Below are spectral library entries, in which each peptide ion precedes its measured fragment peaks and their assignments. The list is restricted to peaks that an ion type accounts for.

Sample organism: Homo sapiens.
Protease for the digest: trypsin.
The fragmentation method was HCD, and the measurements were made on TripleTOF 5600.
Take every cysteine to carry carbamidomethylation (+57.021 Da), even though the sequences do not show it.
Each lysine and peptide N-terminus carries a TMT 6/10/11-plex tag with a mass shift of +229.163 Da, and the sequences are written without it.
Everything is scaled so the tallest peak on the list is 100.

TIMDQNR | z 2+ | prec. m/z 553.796
112.087 (7) (imm. R-NH3)
158.092 (13) (y1-NH3)
175.119 (46) (y1)
230.170 (100) (cleaved tag)
272.135 (12) (y2-NH3)
303.223 (8) (a1)
331.219 (24) (b1)
400.198 (11) (y3-NH3)
416.307 (8) (a2)
417.221 (55) (y3)
444.303 (28) (b2)
575.344 (18) (b3)
663.289 (7) (y5)
690.371 (38) (b4)
776.373 (11) (y6)
818.430 (11) (b5)
Certainty: 98%

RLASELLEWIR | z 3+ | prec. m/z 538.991
112.087 (7) (imm. R-NH3)
158.093 (17) (y1-NH3)
159.092 (100) (imm. W)
175.119 (95) (y1)
193.640 (21) (b1 2+)
215.140 (7) (EL-CO internal)
230.171 (69) (cleaved tag)
243.134 (8) (EL internal)
271.177 (22) (y2-NH3)
272.177 (15) (WI-CO internal)
288.204 (14) (y2)
300.172 (7) (WI internal)
316.131 (8) (EW internal)
329.217 (6) (b4 2+)
386.269 (8) (b1)
393.739 (75) (b5 2+)
429.212 (8) (LEW internal)
450.282 (35) (b6 2+)
457.257 (12) (y3-NH3)
474.284 (52) (y3)
482.332 (24) (b2-NH3)
506.825 (30) (b7 2+)
553.369 (26) (b3-NH3)
571.346 (54) (b8 2+)
585.318 (12) (y4-H2O)
603.328 (60) (y4)
640.401 (32) (b4-NH3)
664.387 (5) (b9 2+)
716.413 (52) (y5)
758.475 (13) (a5)
769.445 (41) (b5-NH3)
786.470 (33) (b5)
829.494 (24) (y6)
871.554 (7) (a6)
882.524 (9) (b6-NH3)
899.555 (21) (b6)
958.536 (7) (y7)
959.546 (9) (y7 13C)
984.645 (9) (a7)
1012.651 (6) (b7)
1045.574 (10) (y8)
1113.687 (16) (a8)
1116.601 (7) (y9)
1141.678 (27) (b8)
1229.685 (10) (y10)
Certainty: 99%

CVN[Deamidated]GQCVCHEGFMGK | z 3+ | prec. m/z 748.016
110.071 (50) (imm. H)
120.081 (5) (imm. F)
133.043 (13) (imm. C(cam))
230.171 (100) (cleaved tag)
362.209 (5) (a1)
376.278 (19) (y1)
390.203 (14) (b1)
433.299 (12) (y2)
461.274 (4) (a2)
471.200 (3) (HEGF internal)
489.275 (11) (b2)
564.342 (5) (y3)
604.301 (26) (b3)
661.322 (11) (b4)
711.413 (3) (y4)
761.393 (9) (a5)
768.434 (9) (y5)
789.384 (19) (b5)
897.476 (4) (y6)
921.424 (8) (a6)
949.418 (14) (b6)
1020.486 (4) (a7)
1048.476 (4) (b7)
1208.530 (4) (b8)
Certainty: 99%